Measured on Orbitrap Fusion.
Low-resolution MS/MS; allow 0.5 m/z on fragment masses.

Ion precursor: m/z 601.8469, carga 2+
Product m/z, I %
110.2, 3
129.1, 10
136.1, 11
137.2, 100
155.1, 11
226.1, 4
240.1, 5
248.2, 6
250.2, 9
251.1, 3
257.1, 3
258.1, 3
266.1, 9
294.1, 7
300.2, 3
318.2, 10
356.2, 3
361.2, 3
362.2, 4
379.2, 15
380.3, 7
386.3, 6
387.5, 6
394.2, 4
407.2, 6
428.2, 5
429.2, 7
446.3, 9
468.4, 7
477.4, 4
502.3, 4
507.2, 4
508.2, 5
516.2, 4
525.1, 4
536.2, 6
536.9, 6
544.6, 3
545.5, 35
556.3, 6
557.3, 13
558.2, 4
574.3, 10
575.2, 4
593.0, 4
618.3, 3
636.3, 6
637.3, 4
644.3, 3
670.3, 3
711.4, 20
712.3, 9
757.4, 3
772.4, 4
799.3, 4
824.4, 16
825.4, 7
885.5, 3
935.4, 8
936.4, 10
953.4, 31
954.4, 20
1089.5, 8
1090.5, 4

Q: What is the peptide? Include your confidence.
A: IK(+8)ELHQQYK(+8)
Confidence: secure, 99%

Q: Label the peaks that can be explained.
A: 155.1: y1 | 318.2: y2 | 446.3: y3 | 574.3: y4 | 711.4: y5 | 356.2: y5^2 | 824.4: y6 | 953.4: y7 | 477.4: y7^2 | 1089.5: y8 | 545.5: y8^2 | 250.2: b2 | 379.2: b3 | 757.4: b6 | 885.5: b7 | 137.2: y1-18 | 300.2: y2-18 | 428.2: y3-18 | 429.2: y3-17 | 556.3: y4-18 | 557.3: y4-17 | 935.4: y7-18 | 936.4: y7-17 | 361.2: b3-18 | 362.2: b3-17 | 136.1: imm Y | 558.2: y4-17+i | 575.2: y4+i | 712.3: y5+i | 825.4: y6+i | 954.4: y7+i | 1090.5: y8+i

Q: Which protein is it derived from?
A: Lysine-specific histone demethylase 1A (KDM1A, O60341), residues 455 to 463.